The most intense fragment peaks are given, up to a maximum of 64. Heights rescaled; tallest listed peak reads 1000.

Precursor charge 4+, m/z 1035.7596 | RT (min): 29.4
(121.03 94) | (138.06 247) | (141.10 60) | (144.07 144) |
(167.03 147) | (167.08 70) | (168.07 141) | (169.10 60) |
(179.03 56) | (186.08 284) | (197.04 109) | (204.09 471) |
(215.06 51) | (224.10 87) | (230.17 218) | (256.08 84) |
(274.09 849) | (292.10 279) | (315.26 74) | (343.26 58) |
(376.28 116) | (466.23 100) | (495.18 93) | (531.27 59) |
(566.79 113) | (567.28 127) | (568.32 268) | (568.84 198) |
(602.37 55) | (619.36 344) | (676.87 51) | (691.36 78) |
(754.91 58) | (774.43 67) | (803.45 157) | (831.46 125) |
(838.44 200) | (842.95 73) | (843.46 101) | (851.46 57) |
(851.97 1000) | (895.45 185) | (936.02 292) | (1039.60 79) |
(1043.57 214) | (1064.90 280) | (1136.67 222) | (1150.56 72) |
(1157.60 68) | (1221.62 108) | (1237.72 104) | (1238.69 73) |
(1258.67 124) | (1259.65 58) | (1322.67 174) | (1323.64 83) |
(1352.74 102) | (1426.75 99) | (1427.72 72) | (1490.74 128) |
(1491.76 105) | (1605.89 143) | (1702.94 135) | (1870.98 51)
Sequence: (tmt)-IM(ox)NSFGPSAATPAPPGVDTPPPSRPEK(tmt), carrying O-linked sugar of composition HexNAc1Hex1NeuAc2 (+947.323 Da) at an undetermined site, 90%
Neutral mass: 4139.009 Da
Identified fragments:
(121.03 94) ? | (138.06 247) ox HexNAc fragment | (141.10 60) internal PA-CO | (144.07 144) ox HexNAc fragment |
(167.03 147) ? | (167.08 70) ? | (168.07 141) ox HexNAc-2H2O | (169.10 60) internal PA |
(179.03 56) ? | (186.08 284) ox HexNAc-H2O | (197.04 109) ? | (204.09 471) ox HexNAc |
(215.06 51) ? | (224.10 87) ? | (230.17 218) intact tag | (256.08 84) ? |
(274.09 849) ox NeuAc-H2O | (292.10 279) ox NeuAc | (315.26 74) a1 | (343.26 58) b1 |
(376.28 116) y1 | (466.23 100) internal PPGVD | (495.18 93) ? | (531.27 59) ? |
(566.79 113) ? | (567.28 127) internal PPGVDT | (568.32 268) y14 3+ | (568.84 198) y8 2+ |
(602.37 55) y3 | (619.36 344) y9 2+ | (676.87 51) y10 2+ | (691.36 78) b4 |
(754.91 58) y12 2+ | (774.43 67) ? | (803.45 157) y13 2+ | (831.46 125) b6-CH4SO |
(838.44 200) b5 | (842.95 73) y14-H2O 2+ | (843.46 101) y14-NH3 2+ | (851.46 57) ? |
(851.97 1000) y14 2+ | (895.45 185) b6 | (936.02 292) y16 2+ | (1039.60 79) y7 |
(1043.57 214) ? | (1064.90 280) Y0 3+ | (1136.67 222) y8 | (1150.56 72) b9 |
(1157.60 68) ? | (1221.62 108) b10 | (1237.72 104) y9 | (1238.69 73) ? |
(1258.67 124) b11-CH4SO | (1259.65 58) ? | (1322.67 174) b11 | (1323.64 83) ? |
(1352.74 102) y10 | (1426.75 99) b13-CH4SO | (1427.72 72) ? | (1490.74 128) b13 |
(1491.76 105) ? | (1605.89 143) y13 | (1702.94 135) y14 | (1870.98 51) ?

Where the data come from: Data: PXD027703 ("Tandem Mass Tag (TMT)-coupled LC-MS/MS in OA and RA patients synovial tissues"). The sample originates from Homo sapiens. Conditions of this sample: run type: fraction series; material: synovial tissue; mixed groups: rheumatoid arthritis pools and osteoarthritis pools; extract: high pH reversed-phase peptide fraction. The digest was prepared with trypsin. Acquisition: HCD on Q Exactive.